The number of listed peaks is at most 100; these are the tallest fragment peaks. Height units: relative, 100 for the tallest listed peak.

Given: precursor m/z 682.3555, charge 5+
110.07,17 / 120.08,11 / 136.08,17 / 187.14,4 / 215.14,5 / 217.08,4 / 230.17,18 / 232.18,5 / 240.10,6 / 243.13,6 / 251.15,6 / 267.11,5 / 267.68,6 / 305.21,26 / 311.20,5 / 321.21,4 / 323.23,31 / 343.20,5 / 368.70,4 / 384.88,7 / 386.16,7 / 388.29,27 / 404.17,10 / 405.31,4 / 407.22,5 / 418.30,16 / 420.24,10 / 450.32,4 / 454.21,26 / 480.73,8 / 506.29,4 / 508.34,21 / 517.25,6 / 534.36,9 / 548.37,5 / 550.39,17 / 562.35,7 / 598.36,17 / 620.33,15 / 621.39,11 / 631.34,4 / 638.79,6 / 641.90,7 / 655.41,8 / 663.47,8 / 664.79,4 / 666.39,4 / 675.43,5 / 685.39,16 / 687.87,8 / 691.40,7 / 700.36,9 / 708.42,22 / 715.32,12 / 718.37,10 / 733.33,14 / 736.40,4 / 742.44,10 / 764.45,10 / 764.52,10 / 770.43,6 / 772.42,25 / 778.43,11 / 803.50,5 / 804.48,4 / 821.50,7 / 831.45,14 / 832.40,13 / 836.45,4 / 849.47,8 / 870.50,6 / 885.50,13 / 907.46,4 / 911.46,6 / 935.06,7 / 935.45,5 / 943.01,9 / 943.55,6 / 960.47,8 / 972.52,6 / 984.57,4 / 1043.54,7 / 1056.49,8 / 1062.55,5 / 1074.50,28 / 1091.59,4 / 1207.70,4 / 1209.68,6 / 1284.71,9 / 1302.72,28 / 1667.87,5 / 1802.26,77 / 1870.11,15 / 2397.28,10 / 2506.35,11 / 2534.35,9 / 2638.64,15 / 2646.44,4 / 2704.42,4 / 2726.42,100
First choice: EHHLSEVQNMASEEK[TMTpro]LEQVLSSM[Oxidation]K[TMTpro], 99%
Molecular formula: C132[13C]14H241N35[15N]4O49S2
Error: +1.6 ppm
Intensity explained: 26%
Backbone bonds with an ion: 13 of 23
Protein: Isocitrate dehydrogenase [NAD] subunit, mitochondrial (Idh3b, Q91VA7)
Protein positions: 81-104
Precursor neutral mass: 3406.741 Da
Order taken from the database: E1-H2, S5-E6, M10-A11, S12-Q18, M23-K24
Peak labels: 598.36 (y2), 685.39 (y3), 343.20 (y3²⁺), 772.42 (y4), 885.50 (y5), 984.57 (y6), 267.11 (b2), 404.17 (b3), 517.25 (b4), 733.33 (b6), 832.40 (b7), 480.73 (b8²⁺), 1074.50 (b9), 638.79 (b11²⁺), 534.36 (y2-CH4SO), 621.39 (y3-CH4SO), 311.20 (y3-CH4SO²⁺), 708.42 (y4-CH4SO), 821.50 (y5-CH4SO), 386.16 (b3-H2O), 715.32 (b6-H2O), 1056.49 (b9-H2O), 110.07 (H immonium), 305.21 (whole tag)

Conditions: In terms of species, the sample is from Mus musculus. Sample details: strain: C57BL/6J; genotype: wild type; mixed in run: ages 6, 15, 24 and 30 months. The protein sample was treated with trypsin for digestion. MS/MS acquired on Orbitrap Fusion Lumos.